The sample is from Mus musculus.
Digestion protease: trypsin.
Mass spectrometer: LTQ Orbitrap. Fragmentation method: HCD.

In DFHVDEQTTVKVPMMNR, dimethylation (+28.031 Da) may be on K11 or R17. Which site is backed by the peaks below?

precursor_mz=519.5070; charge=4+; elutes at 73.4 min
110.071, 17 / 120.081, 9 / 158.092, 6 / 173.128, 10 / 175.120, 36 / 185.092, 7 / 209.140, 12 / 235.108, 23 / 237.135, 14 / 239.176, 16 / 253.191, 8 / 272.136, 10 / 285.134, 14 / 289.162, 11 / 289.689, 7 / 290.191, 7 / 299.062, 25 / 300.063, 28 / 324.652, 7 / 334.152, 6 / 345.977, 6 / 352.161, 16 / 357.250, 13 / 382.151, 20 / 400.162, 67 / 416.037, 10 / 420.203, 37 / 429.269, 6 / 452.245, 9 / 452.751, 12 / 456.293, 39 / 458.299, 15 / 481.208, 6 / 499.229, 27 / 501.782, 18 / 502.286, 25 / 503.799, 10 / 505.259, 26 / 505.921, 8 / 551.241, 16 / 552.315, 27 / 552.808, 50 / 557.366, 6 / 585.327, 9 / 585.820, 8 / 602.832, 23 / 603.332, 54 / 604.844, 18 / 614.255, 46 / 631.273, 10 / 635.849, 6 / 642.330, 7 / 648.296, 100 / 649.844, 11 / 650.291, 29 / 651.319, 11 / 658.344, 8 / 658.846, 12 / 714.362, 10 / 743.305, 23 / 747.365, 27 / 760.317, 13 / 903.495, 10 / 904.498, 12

Take y1 at 175.120, y3 at 420.203 and y5 at 648.296: this evidence fits K11 and not R17. The modification resides on K11; written in full, DFHVDEQTTVK[Dimethyl]VPMMNR.

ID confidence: strong, 90%
Labelled peaks: 175.120 (y1); 289.162 (y2); 420.203 (y3); 551.241 (y4); 648.296 (y5); 324.652 (y5++); 747.365 (y6); 903.495 (y7); 452.245 (y7++); 501.782 (y8++); 552.315 (y9++); 602.832 (y10++); 400.162 (b3); 499.229 (b4); 614.255 (b5); 743.305 (b6); 714.362 (b12++); 158.092 (y1-NH3); 272.136 (y2-NH3); 631.273 (y5-NH3); 658.344 (y11-NH3++); 382.151 (b3-H2O); 235.108 (a2); 209.140 (HV-CO internal); 237.135 (HV internal); 285.134 (FH internal); 352.161 (HVD internal); 357.250 (TVK[Dimethyl] internal); 458.299 (TTVK[Dimethyl] internal); 481.208 (HVDE internal); 110.071 (imm(H)); 120.081 (imm(F)); 658.846 (y11-NH3++ 13C)